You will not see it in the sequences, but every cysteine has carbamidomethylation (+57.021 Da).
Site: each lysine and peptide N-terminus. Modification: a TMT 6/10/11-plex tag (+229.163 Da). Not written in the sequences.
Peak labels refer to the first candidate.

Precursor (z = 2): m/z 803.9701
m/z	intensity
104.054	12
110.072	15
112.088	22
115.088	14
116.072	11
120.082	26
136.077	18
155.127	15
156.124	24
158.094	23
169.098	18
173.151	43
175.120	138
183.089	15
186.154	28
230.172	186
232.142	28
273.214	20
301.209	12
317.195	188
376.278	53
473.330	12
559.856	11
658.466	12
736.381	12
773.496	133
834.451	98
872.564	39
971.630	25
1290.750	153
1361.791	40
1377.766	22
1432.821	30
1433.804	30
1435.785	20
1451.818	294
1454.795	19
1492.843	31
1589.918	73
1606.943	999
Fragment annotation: y1 +R at 175.120, y3 +AA at 317.195, y8 at 834.451, b1 +A at 301.209, b2 +K at 658.466, b3 +D at 773.496, b4 +V at 872.564, b5 +V at 971.630, b6++ +F at 559.856, b8 +GD at 1290.750, b9 +A at 1361.791, b10 +A at 1432.821, y1-NH3 at 158.094, a1 at 273.214, parent at 1606.943, R-NH3 immonium at 112.088, F immonium at 120.082, tag ion at 230.172
Candidate: AKDVVFGDAAR [secure]
PTMs: only the fixed ones
Chemical formula: C66[13C]8H121N17[15N]2O20
Monoisotopic mass: 1605.9244 Da
Precursor mass error: +0.8 ppm
Matched intensity: 73%
Cleavages seen: 9 of 10
Protein's organism: Cupriavidus necator
Termini: one end was not made by the enzyme

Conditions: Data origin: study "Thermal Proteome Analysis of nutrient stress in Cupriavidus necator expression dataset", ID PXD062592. Sample species: Cupriavidus necator H16. Experimental condition: strain: H16; material: cells. The proteins underwent trypsin digestion. Note that the instrument was Q Exactive. Multiply charged fragments may be listed at their singly charged m/z, since the data were charge-deconvoluted.